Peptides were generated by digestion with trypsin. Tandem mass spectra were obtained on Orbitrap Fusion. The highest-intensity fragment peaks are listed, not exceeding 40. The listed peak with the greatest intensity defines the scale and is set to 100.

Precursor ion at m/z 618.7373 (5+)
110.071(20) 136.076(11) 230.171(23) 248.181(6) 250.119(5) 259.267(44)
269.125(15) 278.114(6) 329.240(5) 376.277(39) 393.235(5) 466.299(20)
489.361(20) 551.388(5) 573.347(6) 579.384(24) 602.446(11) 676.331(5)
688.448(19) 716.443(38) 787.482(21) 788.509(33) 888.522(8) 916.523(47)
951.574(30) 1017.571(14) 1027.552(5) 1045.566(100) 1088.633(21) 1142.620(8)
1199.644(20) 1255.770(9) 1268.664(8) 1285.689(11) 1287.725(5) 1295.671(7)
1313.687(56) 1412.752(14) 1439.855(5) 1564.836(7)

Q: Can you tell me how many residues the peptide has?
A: Length: 23 residues.

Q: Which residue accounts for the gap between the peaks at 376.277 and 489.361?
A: The match is leucine or isoleucine (L/I): gap 113.084, residue mass 113.084.

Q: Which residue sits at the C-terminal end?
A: Residue: lysine (K).

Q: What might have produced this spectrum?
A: (tmt)-VHIHAEEPGNVLNYAQHYGELIK(tmt)
Probability correct: 0.99
Runners-up: none

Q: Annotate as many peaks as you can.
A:
376.277 y1
489.361 y2
602.446 y3
788.509 y5
951.574 y6
1088.633 y7
1287.725 y9
1564.836 y11
329.240 b1
466.299 b2
579.384 b3
716.443 b4
787.482 b5
916.523 b6
1045.566 b7
1142.620 b8
1199.644 b9
1313.687 b10
1412.752 b11
1027.552 b7-H2O
1295.671 b10-H2O
551.388 a3
688.448 a4
888.522 a6
1017.571 a7
1285.689 a10
250.119 internal-NY-CO
269.125 internal-PGN
278.114 internal-NY
110.071 imm. H
136.076 imm. Y
230.171 whole tag

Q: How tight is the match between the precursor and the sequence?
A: Compared with the calculated m/z (618.7373), the error amounts to 0.0 ppm.

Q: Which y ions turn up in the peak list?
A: y1, y2, y3, y5, y6, y7, y9 and y11.

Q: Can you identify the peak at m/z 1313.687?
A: For m/z 1313.687, the assignment is b10: the first 10 residues (VHIHAEEPGN), charge 1+.

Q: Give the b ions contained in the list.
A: b1, b2, b3, b4, b5, b6, b7, b8, b9, b10 and b11.